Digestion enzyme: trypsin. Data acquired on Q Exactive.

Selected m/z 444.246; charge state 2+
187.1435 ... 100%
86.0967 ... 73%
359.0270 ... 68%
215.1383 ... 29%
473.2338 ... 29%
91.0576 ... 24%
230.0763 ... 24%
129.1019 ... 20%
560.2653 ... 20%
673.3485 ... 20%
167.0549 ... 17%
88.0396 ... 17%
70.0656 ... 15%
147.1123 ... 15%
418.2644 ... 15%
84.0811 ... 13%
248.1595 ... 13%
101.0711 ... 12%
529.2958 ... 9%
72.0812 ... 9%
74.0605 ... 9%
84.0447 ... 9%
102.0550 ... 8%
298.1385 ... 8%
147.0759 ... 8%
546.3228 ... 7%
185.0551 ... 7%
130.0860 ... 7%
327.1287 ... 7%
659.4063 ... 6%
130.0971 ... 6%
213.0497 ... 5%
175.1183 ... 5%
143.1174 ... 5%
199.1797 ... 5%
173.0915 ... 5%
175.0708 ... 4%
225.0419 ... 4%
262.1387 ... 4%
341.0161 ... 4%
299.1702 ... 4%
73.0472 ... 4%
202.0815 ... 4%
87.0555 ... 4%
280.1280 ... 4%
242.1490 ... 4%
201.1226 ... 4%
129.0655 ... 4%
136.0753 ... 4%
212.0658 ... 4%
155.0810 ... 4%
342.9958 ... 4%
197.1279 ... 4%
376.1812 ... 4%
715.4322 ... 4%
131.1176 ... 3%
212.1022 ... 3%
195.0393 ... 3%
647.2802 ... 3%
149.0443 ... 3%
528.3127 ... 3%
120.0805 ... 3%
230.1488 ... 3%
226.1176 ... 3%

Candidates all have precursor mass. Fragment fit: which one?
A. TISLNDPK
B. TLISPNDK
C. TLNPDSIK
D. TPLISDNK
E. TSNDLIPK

Option B, TLISPNDK.

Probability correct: 99%
Interpreted peaks:
mz,ion
147.1123,y1
262.1387,y2
376.1812,y3
473.2338,y4
560.2653,y5
673.3485,y6
215.1383,b2
129.1019,y1-H2O
130.0860,y1-NH3
197.1279,b2-H2O
74.0605,a1
187.1435,a2
201.1226,IS internal
202.0815,ND-CO internal
212.1022,PN internal
230.0763,ND internal
327.1287,PND internal
70.0656,imm(P)
84.0811,imm(K-NH3)
86.0967,imm(L/I)
87.0555,imm(N)
88.0396,imm(D)